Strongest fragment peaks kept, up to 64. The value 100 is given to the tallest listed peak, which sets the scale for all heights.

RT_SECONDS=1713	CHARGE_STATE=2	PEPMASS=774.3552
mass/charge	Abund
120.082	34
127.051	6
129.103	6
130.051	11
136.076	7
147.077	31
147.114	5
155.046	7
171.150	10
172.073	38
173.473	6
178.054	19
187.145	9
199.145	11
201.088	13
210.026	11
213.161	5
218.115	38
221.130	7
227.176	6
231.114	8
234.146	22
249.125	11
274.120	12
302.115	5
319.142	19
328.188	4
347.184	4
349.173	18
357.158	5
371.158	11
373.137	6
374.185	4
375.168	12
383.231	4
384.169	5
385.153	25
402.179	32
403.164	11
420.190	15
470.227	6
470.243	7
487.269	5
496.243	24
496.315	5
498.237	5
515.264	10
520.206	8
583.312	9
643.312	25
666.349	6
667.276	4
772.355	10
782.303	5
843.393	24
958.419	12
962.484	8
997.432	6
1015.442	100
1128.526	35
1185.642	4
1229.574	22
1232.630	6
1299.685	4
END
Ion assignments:
147.114 → y1 +K
234.146 → y2 +S
349.173 → y3 +D
496.243 → y4 +F
643.312 → y5 +F
772.355 → y6 +E
843.393 → y7 +A
958.419 → y8 +D
1015.442 → y9 +G
1128.526 → y10 +I
1229.574 → y11 +T
172.073 → b2 +GN
319.142 → b3 +F
420.190 → b4 +T
129.103 → y1-H2O
997.432 → y9-H2O
155.046 → b2-NH3
302.115 → b3-NH3
402.179 → b4-H2O
403.164 → b4-NH3
515.264 → b5-H2O
201.088 → int AE
221.130 → int FT-CO
231.114 → int FT-H2O
249.125 → int FT
373.137 → int GDAE
120.082 → imm. F
Best candidate: GNFTIGDAEFFDSK, 99%
Mods: none; Elemental formula: C70H98N16O24; Share of listed intensity explained: 61%; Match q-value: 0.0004; Source protein: mannose-1-phosphate guanylyltransferase (cpsB, A0A2C9CKK9); Protein's organism: Kuenenia stuttgartiensis

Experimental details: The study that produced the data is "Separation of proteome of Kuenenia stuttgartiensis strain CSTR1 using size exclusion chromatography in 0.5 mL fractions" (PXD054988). In terms of species, the sample is from Candidatus Kuenenia stuttgartensis. Proteins were subjected to digestion with trypsin. Precursors were fragmented using HCD; instrument: Orbitrap Fusion.